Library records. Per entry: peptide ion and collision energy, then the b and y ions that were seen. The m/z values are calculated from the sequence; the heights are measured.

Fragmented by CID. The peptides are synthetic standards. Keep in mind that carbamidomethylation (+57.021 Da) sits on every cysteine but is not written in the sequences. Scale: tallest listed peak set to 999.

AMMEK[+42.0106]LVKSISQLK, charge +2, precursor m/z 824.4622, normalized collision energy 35
260.197 60 y2+
388.255 80 y3+
402.253 30 y7++
423.217 20 b7++
463.168 40 b4+
475.287 280 y4+
487.264 40 b8++
508.329 20 y9++
530.780 50 b9++
587.322 30 b10++
588.372 130 y5+
593.382 260 y10++
630.838 80 b11++
633.273 160 b5+
657.903 300 y11++
675.404 829 y6+
694.867 140 b12++
723.423 470 y12++
746.358 310 b6+
751.409 110 b13++
788.944 190 y13++
803.499 999 y7+
845.426 380 b7+
902.567 529 y8+
973.521 90 b8+
1015.651 470 y9+
1060.553 230 b9+
1173.637 140 b10+
1185.757 190 y10+
1260.669 90 b11+
1314.799 80 y11+
1388.728 140 b12+
1445.840 120 y12+
1501.812 150 b13+

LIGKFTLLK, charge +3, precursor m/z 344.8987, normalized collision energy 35
227.175 90 b2+
403.760 999 y7++
460.302 250 y8++
621.397 20 y5+

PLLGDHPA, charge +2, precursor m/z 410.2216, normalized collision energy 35
187.108 180 y2+
211.144 360 b2+
317.171 20 b6++
324.228 130 b3+
365.698 20 b7++
381.250 10 b4+
439.194 20 y4+
496.277 300 b5+
609.299 999 y6+
633.336 260 b6+
722.383 110 y7+

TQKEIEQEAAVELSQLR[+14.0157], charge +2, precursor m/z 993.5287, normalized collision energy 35
302.219 30 y2+
358.208 20 b3+
430.277 60 y3+
487.251 240 b4+
517.309 220 y4+
565.314 30 y10++
600.335 200 b5+
629.344 20 y11++
630.393 390 y5+
678.836 10 b12++
693.865 20 y12++
729.378 230 b6+
750.407 10 y13++
759.436 999 y6+
814.928 10 y14++
857.436 150 b7+
858.504 649 y7+
878.976 869 y15++
899.465 70 b16++
929.541 799 y8+
943.005 10 y16++
986.479 20 b8+
1000.579 589 y9+
1057.516 230 b9+
1128.553 330 b10+
1129.621 619 y10+
1227.622 539 b11+
1257.680 769 y11+
1356.664 250 b12+
1386.722 929 y12+
1469.748 190 b13+
1499.806 509 y13+
1556.780 60 b14+
1628.849 370 y14+
1684.839 50 b15+
1756.944 50 y15+
1797.923 100 b16+

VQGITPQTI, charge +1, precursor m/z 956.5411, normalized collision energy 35
361.208 10 y3+
398.240 10 b4+
458.261 999 y4+
499.287 70 b5+
559.309 370 y5+
596.340 10 b6+
672.393 20 y6+
724.399 120 b7+
729.414 170 y7+
825.446 230 b8+
857.473 30 y8+

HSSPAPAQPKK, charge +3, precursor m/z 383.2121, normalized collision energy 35
147.113 30 y1+
186.634 20 y3++
205.095 200 b4++
225.098 50 b2+
240.614 30 b5++
289.140 150 b6++
312.130 130 b3+
324.659 80 b7++
334.708 999 y6++
370.227 10 y7++
372.261 220 y3+
418.753 50 y8++
462.269 160 y9++
480.220 579 b5+
500.319 60 y4+
501.262 40 b10++
505.785 80 y10++
571.356 110 y5+
648.310 30 b7+
668.409 330 y6+
776.369 40 b8+

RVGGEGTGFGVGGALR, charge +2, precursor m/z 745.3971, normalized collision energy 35
256.177 20 b2+
288.203 20 y2+
313.198 30 b3+
357.680 30 b8++
359.240 30 y3+
370.220 90 b4+
388.724 30 y8++
416.262 40 y4+
417.235 20 y9++
431.214 20 b9++
459.725 20 b10++
467.759 20 y10++
473.283 110 y5+
496.270 10 y11++
499.262 490 b5+
509.259 30 b11++
537.770 20 b12++
556.284 70 b6+
560.791 20 y12++
566.281 80 b13++
572.352 60 y6+
589.302 50 y13++
601.799 50 b14++
617.812 20 y14++
629.373 230 y7+
657.331 100 b7+
658.341 70 b15++
667.347 40 y15++
714.353 410 b8+
776.441 60 y8+
833.463 230 y9+
861.421 240 b9+
918.443 220 b10+
934.510 70 y10+
991.532 999 y11+
1017.511 390 b11+
1074.533 160 b12+
1120.575 40 y12+
1131.554 140 b13+
1177.596 50 y13+
1202.591 340 b14+
1234.617 280 y14+
1315.675 500 b15+
1333.686 390 y15+

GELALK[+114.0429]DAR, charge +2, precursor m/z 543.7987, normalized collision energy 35
175.119 80 y1+
187.071 130 b2+
246.156 769 y2+
300.155 320 b3+
358.706 90 y5++
361.183 420 y3+
371.193 260 b4+
394.225 160 y6++
450.767 999 y7++
456.743 120 b8++
484.277 280 b5+
515.288 220 y8++
603.321 909 y4+
716.405 749 y5+
726.414 330 b6+
787.442 619 y6+
841.441 639 b7+
900.526 120 y7+
912.479 150 b8+

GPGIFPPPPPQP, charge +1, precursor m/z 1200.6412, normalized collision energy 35
341.182 20 y3+
438.235 250 y4+
535.287 709 y5+
632.340 340 y6+
666.361 40 b7+
729.393 999 y7+
763.414 70 b8+
860.466 50 b9+
876.461 140 y8+
1046.567 40 y10+
1085.578 380 b11+

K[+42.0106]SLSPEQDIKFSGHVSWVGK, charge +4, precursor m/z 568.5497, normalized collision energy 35
204.134 20 y2+
229.634 50 b4++
258.145 130 b2+
303.203 20 y3+
338.195 30 y6++
342.682 10 b6++
371.229 100 b3+
406.711 70 b7++
435.235 10 y8++
439.235 10 b11+++
448.919 170 y12+++
458.261 80 b4+
478.751 20 y9++
487.252 30 b13+++
489.282 40 y4+
520.767 20 b9++
529.947 160 y14+++
532.939 330 b14+++
552.285 130 y10++
555.314 30 b5+
576.314 110 y5+
594.972 60 b16+++
605.313 999 y16+++
616.333 100 y11++
634.323 829 y17+++
656.999 30 b17+++
672.018 729 y18+++
675.382 180 y6+
684.356 50 b6+
690.021 20 b18+++
701.029 250 y19+++
701.864 20 b12++
709.029 50 b19+++
730.375 170 b13++
794.418 80 y14++
798.904 100 b14++
858.939 40 y15++
869.463 20 y8+
891.955 20 b16++
907.465 240 y16++
927.442 50 b8+
950.981 80 y17++
956.495 10 y9+
1007.523 10 y18++
1103.563 10 y10+

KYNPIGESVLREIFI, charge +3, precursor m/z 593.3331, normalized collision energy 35
279.170 240 y2+
494.759 30 b9++
503.261 10 b4+
521.297 10 y4+
551.301 10 b10++
581.827 10 y10++
629.351 40 b11++
677.398 20 y5+
693.872 70 b12++
750.414 999 b13++
790.482 50 y6+
823.949 839 b14++
825.448 150 y14++